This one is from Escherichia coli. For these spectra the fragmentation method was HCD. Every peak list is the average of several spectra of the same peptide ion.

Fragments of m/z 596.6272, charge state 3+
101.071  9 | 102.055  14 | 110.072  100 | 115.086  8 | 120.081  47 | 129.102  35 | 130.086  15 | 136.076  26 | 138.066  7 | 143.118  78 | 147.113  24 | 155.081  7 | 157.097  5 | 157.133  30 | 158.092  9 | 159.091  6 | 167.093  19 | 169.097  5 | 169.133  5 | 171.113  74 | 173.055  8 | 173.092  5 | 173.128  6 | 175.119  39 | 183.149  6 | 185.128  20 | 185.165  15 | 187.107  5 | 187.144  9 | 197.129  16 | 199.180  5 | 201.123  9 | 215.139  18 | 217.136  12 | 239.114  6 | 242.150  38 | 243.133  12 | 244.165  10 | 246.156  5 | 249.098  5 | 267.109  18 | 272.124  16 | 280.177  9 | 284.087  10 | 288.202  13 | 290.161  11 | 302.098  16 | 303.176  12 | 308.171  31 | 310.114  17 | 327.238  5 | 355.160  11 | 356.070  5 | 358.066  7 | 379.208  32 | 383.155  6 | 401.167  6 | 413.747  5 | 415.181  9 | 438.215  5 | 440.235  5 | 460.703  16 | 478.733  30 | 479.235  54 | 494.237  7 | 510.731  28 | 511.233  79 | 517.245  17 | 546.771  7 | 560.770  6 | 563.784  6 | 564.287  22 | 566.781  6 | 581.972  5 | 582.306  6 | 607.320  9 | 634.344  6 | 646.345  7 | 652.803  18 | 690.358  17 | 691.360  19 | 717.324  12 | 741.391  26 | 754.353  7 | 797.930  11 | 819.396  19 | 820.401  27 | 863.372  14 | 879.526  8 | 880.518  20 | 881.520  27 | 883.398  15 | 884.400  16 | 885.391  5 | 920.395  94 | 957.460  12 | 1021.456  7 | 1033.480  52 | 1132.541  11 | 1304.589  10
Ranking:
1. VAALEGDVLGSY[+44.9851]QHGAR | 0.99
Elemental formula: C75H118N24O27
Explained intensity: 40%
From protein: Elongation factor Ts (tsf, P0A6P1)
Species: Escherichia coli
Fragment assignments:
mz,ion
175.119,y1
246.156,y2
303.176,y3
440.235,y4
863.372,y7
920.395,y8
460.703,y8^2+
1033.480,y9
517.245,y9^2+
1132.541,y10
566.781,y10^2+
1304.589,y12
652.803,y12^2+
717.324,y13^2+
171.113,b2
242.150,b3
158.092,y1-17
143.118,a2
272.124,int. GDV
284.087,int. EGD-18
302.098,int. EGD
401.167,int. EGDV
415.181,int. LEGD
101.071,Imm-Q
102.055,Imm-E
110.072,Imm-H
136.076,Imm-Y